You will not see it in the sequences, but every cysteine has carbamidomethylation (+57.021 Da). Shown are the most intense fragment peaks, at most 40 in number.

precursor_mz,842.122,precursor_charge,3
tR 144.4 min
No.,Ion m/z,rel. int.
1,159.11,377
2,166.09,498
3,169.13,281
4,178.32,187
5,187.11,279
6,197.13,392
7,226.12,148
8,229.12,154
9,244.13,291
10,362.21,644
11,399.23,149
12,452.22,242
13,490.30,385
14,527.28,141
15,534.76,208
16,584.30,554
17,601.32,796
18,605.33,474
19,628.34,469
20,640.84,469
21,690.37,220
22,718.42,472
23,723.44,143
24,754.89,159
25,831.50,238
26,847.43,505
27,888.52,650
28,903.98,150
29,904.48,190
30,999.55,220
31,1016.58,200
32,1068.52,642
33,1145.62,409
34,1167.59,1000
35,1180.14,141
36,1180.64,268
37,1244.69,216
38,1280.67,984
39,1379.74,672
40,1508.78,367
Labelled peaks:
- a2+, 159.11
- y1+, 166.09
- internal-PV-CO, 169.13
- b2+, 187.11
- internal-PV, 197.13
- internal-VE, 229.12
- internal-DK, 244.13
- y3+, 362.21
- internal-GLLD, 399.23
- y4+, 490.30
- b10++, 534.76
- b11++, 584.30
- y5+, 605.33
- b6+, 628.34
- b12++, 640.84
- b13++, 690.37
- y6+, 718.42
- b14++, 754.89
- y7+, 831.50
- b16++, 847.43
- y8+, 888.52
- b17++, 903.98
- b17++ iso1, 904.48
- y9-NH3+, 999.55
- y9+, 1016.58
- b10+, 1068.52
- y10+, 1145.62
- b11+, 1167.59
- b22++, 1180.14
- b22++ iso1, 1180.64
- y11+, 1244.69
- b12+, 1280.67
- b13+, 1379.74
- b14+, 1508.78
First choice: SVEGVRPPMDVLVEQGLLDKPVF 0.98
Mods: none
Molecular formula: C114H186N28O34S
Matched intensity: 89%
From protein: Napsin-A (NAPSA, O96009)
Position in protein: 195-217
Measured neutral mass: 2523.344 Da
Residues whose order the peaks leave open: S1-V2, E3-R6, P7-D10, P21-V22

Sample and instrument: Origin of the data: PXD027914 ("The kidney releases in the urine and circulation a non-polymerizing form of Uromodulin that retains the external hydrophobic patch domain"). Species: Homo sapiens. Sample conditions: method: Orbitrap Fusion Lumos, chymotrypsin digest, EThcD. Protease for the digest: chymotrypsin. Ions fragmented via HCD.